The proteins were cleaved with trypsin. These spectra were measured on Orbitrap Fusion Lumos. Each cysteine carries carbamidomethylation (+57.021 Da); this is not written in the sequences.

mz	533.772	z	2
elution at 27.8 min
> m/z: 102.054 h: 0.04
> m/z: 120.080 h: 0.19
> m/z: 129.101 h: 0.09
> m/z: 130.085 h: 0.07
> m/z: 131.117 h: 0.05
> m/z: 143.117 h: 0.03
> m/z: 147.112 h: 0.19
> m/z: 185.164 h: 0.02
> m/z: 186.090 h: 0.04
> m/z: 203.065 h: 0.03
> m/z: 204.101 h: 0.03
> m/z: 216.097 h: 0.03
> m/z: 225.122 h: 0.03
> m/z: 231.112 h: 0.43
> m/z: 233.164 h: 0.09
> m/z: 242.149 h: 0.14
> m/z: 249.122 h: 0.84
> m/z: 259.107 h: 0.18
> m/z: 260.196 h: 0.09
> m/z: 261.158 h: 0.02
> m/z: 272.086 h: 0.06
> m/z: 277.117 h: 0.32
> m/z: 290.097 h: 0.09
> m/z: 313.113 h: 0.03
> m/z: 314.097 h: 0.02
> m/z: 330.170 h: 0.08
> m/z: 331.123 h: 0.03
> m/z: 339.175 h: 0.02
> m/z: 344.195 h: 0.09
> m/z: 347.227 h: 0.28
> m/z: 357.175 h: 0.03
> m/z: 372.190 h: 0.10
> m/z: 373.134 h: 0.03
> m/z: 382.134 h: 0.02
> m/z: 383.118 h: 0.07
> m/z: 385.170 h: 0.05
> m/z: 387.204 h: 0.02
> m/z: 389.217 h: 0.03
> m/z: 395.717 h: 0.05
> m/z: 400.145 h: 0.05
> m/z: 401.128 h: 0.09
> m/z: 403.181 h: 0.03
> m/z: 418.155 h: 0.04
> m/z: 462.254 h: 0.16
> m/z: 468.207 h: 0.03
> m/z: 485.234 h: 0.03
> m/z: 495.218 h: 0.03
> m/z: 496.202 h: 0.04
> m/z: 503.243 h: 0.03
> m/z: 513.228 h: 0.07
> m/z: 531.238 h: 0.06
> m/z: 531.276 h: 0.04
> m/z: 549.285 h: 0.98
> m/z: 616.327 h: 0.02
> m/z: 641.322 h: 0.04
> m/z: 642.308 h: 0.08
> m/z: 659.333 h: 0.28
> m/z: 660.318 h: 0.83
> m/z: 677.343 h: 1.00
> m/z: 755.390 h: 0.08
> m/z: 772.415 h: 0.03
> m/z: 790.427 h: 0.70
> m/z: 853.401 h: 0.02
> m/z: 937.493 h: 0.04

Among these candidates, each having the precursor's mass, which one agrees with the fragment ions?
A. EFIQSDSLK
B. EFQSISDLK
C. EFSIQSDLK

(A)
Matching the b and y ions to the spectrum gives 11 for A, 7 for B and 7 for C.

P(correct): 99%
Peak annotations: 677.343 y6+, 549.285 y5+, 249.122 a2+, 660.318 y6-NH3+, 790.427 y7+, 277.117 b2+, 659.333 y6-H2O+, 347.227 y3+, 120.080 immonium F, 147.112 y1+, 259.107 b2-H2O+, 462.254 y4+, 242.149 IQ internal, 372.190 b3-H2O+, 233.164 FI-CO internal, 260.196 y2+, 290.097 SDS internal, 129.101 y1-H2O+, 330.170 y6-H2O++, 130.085 y1-NH3+, 272.086 SDS-H2O internal, 395.717 y7++, 418.155 QSDS internal, 531.276 y5-H2O+, 102.054 a1+, 937.493 y8+, 331.123 QSD internal, 403.181 SDSL internal, 203.065 SD internal, 389.217 FIQ internal, 216.097 QS internal, 313.113 QSD-H2O internal, 772.415 y7-H2O+, 261.158 FI internal, 339.175 y6++, 387.204 y7-NH3++